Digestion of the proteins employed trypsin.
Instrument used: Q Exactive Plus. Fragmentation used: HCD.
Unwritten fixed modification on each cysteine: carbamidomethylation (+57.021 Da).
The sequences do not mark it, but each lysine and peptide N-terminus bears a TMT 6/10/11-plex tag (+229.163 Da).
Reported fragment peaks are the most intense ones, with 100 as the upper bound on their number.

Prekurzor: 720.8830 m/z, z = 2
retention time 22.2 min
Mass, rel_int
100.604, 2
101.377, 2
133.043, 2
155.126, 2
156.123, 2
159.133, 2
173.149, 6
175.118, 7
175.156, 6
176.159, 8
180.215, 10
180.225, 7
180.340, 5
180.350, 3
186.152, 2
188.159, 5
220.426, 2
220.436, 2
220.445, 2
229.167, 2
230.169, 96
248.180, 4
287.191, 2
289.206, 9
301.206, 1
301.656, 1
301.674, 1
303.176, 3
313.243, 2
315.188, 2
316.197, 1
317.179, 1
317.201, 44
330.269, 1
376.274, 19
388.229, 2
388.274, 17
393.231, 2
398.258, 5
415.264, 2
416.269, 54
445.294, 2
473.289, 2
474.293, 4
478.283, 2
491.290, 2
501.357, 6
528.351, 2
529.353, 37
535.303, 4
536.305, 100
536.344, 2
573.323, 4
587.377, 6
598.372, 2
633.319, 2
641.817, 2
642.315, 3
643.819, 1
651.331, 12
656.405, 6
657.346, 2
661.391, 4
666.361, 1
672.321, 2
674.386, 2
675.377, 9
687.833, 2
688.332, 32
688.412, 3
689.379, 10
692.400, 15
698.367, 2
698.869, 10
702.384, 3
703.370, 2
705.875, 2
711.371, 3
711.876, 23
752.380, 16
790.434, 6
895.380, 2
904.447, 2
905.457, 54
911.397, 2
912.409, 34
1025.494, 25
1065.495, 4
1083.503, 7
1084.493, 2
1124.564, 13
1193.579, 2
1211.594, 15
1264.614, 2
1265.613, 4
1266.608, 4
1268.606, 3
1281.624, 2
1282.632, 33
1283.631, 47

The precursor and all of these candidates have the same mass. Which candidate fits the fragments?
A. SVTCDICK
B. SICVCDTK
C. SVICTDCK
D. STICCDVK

It's C: SVICTDCK. Totals of matched b and y ions: 8 for A, 6 for B, 14 for C and 4 for D.

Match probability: 99%
Assigned peaks:
ion	m/z
y1	376.274
y2	536.305
y3	651.331
y4	752.380
y5	912.409
y6	1025.494
y7	1124.564
b1	317.201
b2	416.269
b3	529.353
b4	689.379
b5	790.434
b6	905.457
b7	1065.495
y3-H2O	633.319
y5-NH3	895.380
b2-H2O	398.258
a1	289.206
a2	388.274
a3	501.357
a4	661.391
precursor-H2O^2	711.876
imm C(cam)	133.043
whole tag	230.169